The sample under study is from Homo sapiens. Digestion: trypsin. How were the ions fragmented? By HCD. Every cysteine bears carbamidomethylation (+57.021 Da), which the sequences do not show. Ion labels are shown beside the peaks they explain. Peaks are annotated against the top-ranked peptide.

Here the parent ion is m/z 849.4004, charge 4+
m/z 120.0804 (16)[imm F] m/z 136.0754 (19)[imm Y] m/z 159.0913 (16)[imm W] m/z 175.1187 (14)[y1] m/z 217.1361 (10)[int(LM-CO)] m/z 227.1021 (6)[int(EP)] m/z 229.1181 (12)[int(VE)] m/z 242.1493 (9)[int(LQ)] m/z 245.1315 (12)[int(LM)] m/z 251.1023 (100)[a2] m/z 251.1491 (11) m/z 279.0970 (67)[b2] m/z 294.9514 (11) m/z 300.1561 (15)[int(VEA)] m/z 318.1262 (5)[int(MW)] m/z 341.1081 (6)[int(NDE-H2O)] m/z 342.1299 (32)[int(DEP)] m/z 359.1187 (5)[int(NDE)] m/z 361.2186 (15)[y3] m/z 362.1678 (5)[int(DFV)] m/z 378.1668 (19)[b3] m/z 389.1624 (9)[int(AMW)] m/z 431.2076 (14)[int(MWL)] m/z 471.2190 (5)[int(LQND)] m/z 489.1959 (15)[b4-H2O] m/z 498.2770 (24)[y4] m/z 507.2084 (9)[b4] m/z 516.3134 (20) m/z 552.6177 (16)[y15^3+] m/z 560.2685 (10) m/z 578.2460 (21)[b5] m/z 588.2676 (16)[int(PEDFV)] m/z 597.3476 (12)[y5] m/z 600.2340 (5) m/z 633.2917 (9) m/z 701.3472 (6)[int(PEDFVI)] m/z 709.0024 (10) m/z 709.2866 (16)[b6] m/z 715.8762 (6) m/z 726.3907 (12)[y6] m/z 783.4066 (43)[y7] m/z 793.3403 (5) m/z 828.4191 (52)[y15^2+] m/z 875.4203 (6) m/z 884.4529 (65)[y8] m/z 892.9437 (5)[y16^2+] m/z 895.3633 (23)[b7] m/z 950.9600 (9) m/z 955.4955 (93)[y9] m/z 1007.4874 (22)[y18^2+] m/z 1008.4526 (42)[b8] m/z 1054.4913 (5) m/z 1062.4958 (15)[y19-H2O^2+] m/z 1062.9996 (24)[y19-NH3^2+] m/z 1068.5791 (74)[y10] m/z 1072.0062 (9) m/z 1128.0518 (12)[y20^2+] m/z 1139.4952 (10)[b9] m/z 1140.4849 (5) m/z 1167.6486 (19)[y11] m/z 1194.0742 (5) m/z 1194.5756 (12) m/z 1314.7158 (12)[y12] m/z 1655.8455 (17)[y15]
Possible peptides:
1. DYVEAMWLMLQNDEPEDFVIATGEVHSVR with an M+1 precursor (good)
Modifications: none; Calculated mass: 3392.5693 Da; Protein match: GDP-mannose 4,6 dehydratase (GMDS, O60547); Residues: 254-282; Protein's organism: Homo sapiens; Order not fixed by the main ion series: D1-Y2, L10-Q11, N12-D13, P15-D17, S27-V28